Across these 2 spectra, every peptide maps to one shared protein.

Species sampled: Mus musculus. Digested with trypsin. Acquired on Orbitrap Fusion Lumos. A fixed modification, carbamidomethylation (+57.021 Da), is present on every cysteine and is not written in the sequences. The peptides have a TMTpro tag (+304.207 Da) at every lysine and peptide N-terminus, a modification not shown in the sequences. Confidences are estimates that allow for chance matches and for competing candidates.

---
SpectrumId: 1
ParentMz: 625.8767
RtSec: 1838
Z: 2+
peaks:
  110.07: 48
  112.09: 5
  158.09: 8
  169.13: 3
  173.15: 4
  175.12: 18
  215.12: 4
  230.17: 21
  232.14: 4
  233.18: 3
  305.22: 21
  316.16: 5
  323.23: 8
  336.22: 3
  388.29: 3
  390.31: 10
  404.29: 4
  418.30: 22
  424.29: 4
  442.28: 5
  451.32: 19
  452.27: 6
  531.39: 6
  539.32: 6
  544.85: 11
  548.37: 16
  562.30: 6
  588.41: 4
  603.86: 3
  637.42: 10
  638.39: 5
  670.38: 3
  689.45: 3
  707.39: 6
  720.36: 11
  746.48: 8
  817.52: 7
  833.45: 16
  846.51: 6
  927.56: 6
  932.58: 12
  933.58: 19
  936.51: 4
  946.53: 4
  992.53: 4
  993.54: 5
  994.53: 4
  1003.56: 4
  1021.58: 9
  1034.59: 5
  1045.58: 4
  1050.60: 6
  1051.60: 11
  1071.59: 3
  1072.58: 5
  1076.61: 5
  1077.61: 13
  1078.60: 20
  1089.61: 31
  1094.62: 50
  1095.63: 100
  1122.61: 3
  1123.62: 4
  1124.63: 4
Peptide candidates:
1) LLGTGATTGR (prob. 99%)
Peak assignments:
418.30  b1
305.22  whole tag
175.12  y1
833.45  y9
720.36  y8
390.31  a1
746.48  b5
158.09  y1-NH3
817.52  b6
531.39  b2
562.30  y6
316.16  y3-NH3
112.09  immonium R-NH3
215.12  y2-NH3
232.14  y2
588.41  b3
689.45  b4

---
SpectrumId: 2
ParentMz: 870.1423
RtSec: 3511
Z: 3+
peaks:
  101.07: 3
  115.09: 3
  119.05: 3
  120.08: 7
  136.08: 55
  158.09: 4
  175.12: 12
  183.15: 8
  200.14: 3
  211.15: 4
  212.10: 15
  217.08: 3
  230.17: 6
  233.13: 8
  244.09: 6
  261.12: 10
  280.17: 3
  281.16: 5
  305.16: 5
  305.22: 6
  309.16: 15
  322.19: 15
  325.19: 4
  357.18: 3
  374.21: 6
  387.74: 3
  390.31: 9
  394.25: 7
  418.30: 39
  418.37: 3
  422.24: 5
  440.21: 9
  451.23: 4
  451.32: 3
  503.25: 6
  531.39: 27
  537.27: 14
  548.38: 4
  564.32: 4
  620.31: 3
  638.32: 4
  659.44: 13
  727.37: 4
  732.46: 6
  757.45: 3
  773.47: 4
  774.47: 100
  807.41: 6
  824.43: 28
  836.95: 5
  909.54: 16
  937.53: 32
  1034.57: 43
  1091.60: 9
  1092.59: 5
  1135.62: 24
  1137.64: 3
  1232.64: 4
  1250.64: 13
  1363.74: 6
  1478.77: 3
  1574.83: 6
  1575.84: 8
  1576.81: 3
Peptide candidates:
1) LLQDYPPNLDTPLPYLEFR (prob. 99%)
Peak assignments:
774.47  b4
136.08  immonium Y
1034.57  b6
418.30  b1
937.53  b5
824.43  y6
531.39  b2
1135.62  y9
909.54  a5
309.16  PPN internal
322.19  y2
212.10  PN internal
537.27  PPNLD internal
1250.64  y10
659.44  b3
175.12  y1
261.12  YP internal
390.31  a1
440.21  PNLD internal
183.15  PL-CO internal
233.13  YP-CO internal
1575.84  b11 isotope
120.08  immonium F
1574.83  b11
503.25  PYLE internal
244.09  QD internal
374.21  LPY internal
807.41  y6-NH3
305.22  whole tag
1363.74  y11
305.16  y2-NH3
422.24  PPNL internal
211.15  PL internal
564.32  y4
727.37  y5
158.09  y1-NH3
1232.64  y10-H2O
325.19  PNL internal
451.23  y3
357.18  LQD internal
757.45  b4-NH3
217.08  DT internal
101.07  immonium Q

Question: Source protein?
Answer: SH3 and multiple ankyrin repeat domains protein 3 (Shank3, Q4ACU6).